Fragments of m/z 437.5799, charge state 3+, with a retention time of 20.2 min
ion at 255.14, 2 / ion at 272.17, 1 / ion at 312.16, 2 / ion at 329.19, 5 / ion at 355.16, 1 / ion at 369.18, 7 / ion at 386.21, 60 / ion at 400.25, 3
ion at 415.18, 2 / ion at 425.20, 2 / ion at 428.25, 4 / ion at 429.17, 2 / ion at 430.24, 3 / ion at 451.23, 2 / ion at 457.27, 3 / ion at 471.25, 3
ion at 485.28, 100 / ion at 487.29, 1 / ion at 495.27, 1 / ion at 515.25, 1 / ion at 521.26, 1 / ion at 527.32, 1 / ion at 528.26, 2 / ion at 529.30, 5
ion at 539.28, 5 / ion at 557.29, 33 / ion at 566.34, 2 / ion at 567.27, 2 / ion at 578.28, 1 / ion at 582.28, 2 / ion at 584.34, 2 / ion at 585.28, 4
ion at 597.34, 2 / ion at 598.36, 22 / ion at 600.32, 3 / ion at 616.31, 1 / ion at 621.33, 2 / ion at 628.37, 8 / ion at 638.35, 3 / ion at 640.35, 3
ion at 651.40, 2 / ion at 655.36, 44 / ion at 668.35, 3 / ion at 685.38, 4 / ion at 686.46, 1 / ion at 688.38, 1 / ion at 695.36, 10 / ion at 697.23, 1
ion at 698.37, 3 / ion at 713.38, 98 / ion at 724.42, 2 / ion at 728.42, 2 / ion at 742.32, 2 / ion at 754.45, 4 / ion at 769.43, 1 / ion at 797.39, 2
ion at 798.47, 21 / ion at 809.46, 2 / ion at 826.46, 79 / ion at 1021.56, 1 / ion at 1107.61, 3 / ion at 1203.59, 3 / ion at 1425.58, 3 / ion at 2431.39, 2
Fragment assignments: 272.17 (y2+ +PR), 329.19 (y3+ +G), 386.21 (y4+ +G), 485.28 (y5+ +V), 598.36 (y6+ +I), 754.45 (y8+ +VG), 428.25 (b4+), 557.29 (b5+ +E), 713.38 (b7+ +VG), 826.46 (b8+ +I), 255.14 (y2-NH3+), 312.16 (y3-NH3+), 369.18 (y4-NH3+), 1107.61 (y11-H2O+), 539.28 (b5-H2O+), 638.35 (b6-H2O+), 695.36 (b7-H2O+), 1021.56 (b11-H2O+), 400.25 (a4+), 685.38 (a7+), 798.47 (a8+)
Top hit: KGELEVGIVGGPR
Match confidence: near certain, 99%
Lower-ranked matches: none close
Mods: none
Share of listed intensity explained: 77%
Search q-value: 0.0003
Protein match: Proteasome alpha-type subunits domain-containing protein (PDIGIT_LOCUS7254, A0A9W4UE19)
Precursor neutral mass: 1309.718 Da

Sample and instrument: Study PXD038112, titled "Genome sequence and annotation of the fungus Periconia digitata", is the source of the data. Sample organism: Periconia digitata. Recorded for this sample: strain: Y3 (CNCM I-4278); material: mycelium. The protein sample was treated with trypsin for digestion. The data come from timsTOF Pro.